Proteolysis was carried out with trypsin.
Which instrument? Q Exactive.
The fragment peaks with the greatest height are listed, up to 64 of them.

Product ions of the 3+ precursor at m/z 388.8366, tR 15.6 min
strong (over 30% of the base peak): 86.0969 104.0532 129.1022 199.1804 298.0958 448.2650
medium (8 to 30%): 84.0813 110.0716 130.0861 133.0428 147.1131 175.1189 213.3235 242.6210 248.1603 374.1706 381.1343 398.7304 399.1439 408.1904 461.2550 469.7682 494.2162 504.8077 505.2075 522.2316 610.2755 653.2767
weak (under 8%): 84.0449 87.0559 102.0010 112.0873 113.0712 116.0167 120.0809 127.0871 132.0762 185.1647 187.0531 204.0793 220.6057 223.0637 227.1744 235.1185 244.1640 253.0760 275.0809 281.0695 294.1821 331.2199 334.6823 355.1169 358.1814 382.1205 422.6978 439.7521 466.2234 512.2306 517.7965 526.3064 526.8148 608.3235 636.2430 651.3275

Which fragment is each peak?
y1	147.11
y2	248.16
y3	408.19
y4	522.23
y5	653.28
b2	298.10
b3	399.14
b4	512.23
y1-H2O	129.10
y1-NH3	130.09
y4-NH3	505.21
y5-NH3	636.24
b3-H2O	381.13
b4-H2O	494.22
a1	133.04
internal-NC[Carbamidomethyl]	275.08
immonium K-NH3	84.08
immonium L/I	86.10
immonium N	87.06
immonium M	104.05
immonium H	110.07

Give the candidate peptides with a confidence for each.
1) C[Carbamidomethyl]HTIMNC[Carbamidomethyl]TK (prob. 99%)

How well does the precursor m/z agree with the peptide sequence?
Calc. m/z 388.8368, error -0.5 ppm.